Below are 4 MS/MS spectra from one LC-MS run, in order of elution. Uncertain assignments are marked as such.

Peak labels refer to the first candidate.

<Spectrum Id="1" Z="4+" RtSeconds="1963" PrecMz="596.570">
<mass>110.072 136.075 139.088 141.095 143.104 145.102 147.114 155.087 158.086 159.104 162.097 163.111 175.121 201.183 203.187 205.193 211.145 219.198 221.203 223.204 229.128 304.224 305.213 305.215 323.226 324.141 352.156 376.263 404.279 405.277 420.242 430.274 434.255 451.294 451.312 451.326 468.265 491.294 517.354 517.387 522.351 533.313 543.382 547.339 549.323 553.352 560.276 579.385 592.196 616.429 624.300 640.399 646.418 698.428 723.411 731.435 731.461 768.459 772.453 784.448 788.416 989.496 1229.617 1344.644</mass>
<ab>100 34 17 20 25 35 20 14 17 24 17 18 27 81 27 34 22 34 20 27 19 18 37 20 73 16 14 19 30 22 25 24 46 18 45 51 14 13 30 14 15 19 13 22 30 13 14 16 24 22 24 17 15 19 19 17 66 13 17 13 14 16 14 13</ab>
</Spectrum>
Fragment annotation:
- y1 +R, 175.121
- y4 +ALA, 430.274
- y8, 768.459
- b4, 723.411
- b6 +HE, 989.496
- b8(2+) +EE, 624.300
- b9 +P, 1344.644
- y2-NH3, 229.128
- immonium H, 110.072
- cleaved tag, 305.213
Match: [+304.2054]-ISMSHEEEPLGTAGPLALAR, 0.90
Modified residues: an iTRAQ 8-plex tag on the N-terminus
Molecular formula: C96[13C]7H171N28[15N]O33S
Calculated mass: 2382.2520 Da
Protein match: mannose-1-phosphate guanylyltransferase (GMPPB, A0ABI7ZRE7)
Organism: Felis catus
Observed mass: 2382.251 Da
Order taken from the database: I1-S4, H5-E6, L10-T12, A13-L16, A17-A19

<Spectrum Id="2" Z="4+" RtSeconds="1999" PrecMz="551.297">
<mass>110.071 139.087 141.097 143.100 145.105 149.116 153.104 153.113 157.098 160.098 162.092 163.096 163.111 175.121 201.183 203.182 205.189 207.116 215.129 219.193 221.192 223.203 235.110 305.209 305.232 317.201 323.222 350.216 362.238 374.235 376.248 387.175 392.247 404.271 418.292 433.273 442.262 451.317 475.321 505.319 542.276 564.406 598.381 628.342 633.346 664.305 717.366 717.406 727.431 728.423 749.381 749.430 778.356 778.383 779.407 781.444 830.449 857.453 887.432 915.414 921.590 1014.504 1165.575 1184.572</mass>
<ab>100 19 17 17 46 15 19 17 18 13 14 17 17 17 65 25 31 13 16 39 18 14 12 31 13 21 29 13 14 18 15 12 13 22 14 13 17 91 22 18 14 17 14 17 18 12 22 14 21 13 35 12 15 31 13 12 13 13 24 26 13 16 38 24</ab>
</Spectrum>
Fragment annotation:
- y1 +K[+304.2054], 451.317
- y2 +L, 564.406
- b1 +[+304.2054]-G, 362.238
- b2 +A, 433.273
- b5 +C[+57.0215]AN, 778.383
- b7 +HV, 1014.504
- b8-H2O(2+), 542.276
- b9-H2O, 1184.572
- immonium H, 110.071
Match: [+304.2054]-GAC[+57.0215]ANHVSTMASFLK[+304.2054], 0.45 or none of these, 0.55
Observed mass: 2201.159 Da

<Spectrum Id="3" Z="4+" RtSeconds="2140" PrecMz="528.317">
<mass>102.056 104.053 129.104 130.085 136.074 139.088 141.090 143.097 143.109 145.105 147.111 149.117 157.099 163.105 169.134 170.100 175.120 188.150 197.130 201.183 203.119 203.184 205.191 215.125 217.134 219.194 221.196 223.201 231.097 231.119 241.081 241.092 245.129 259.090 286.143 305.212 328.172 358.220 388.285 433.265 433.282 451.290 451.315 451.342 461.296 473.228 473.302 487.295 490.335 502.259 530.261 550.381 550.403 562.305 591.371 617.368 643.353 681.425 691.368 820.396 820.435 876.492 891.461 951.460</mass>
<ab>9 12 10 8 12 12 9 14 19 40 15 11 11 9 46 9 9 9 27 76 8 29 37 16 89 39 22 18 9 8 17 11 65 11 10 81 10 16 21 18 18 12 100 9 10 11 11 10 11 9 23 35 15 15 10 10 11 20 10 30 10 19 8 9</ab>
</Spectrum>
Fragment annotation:
- y1 +K[+304.2054], 451.315
- cleaved tag, 305.212
Match: [+304.2054]-LTRLLQDSLGGNSK[+304.2054], 0.30 or none of these, 0.70
Observed mass: 2109.239 Da

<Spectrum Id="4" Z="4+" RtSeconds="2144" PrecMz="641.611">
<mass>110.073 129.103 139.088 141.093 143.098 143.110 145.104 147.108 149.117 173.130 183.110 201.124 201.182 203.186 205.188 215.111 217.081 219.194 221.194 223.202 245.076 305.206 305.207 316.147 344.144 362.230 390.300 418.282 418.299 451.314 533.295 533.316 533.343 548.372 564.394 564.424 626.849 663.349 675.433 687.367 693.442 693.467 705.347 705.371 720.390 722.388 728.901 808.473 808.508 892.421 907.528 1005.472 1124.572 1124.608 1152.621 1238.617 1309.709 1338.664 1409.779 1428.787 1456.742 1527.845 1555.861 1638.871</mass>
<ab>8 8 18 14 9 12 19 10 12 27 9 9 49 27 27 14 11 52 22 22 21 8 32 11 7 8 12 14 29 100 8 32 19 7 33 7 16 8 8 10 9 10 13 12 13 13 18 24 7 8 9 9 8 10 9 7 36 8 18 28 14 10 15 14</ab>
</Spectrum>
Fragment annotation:
- y1 +K[+304.2054], 451.314
- y2 +L, 564.394
- y3 +E, 693.442
- y4 +D, 808.473
- y5 +V, 907.528
- b1 +[+304.2054]-I, 418.299
- b2 +D, 533.316
- b4 +GD, 705.371
- b6(2+) +K[+304.2054]D, 626.849
- b7 +G, 1309.709
- b8(2+) +F, 728.901
- b9 +V, 1555.861
- y3-H2O, 675.433
- b4-H2O, 687.367
- b8-NH3(2+), 720.390
- b10-H2O, 1638.871
- a1, 390.300
- a9, 1527.845
- internal TVD, 316.147
- internal VDE, 344.144
Match: [+304.2054]-IDGDK[+304.2054]DGFVTVDELK[+304.2054], 0.99
Modified residues: an iTRAQ 8-plex tag on the N-terminus, an iTRAQ 8-plex tag on K5 and an iTRAQ 8-plex tag on K15
Molecular formula: C93[13C]21H187N26[15N]3O36
Calculated mass: 2562.4309 Da
Protein match: Calumenin (CALU, A0ABI7WYV0)
Organism: Felis catus
Observed mass: 2562.415 Da
Order taken from the database: G3-D4, K5-D6

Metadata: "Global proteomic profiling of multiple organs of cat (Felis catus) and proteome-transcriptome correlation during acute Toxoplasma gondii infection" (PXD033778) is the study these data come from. The sample originates from Felis catus. Sample conditions: time: 7 days post-infection. Peptides were produced with trypsin as the protease. Instrument used: TripleTOF 5600.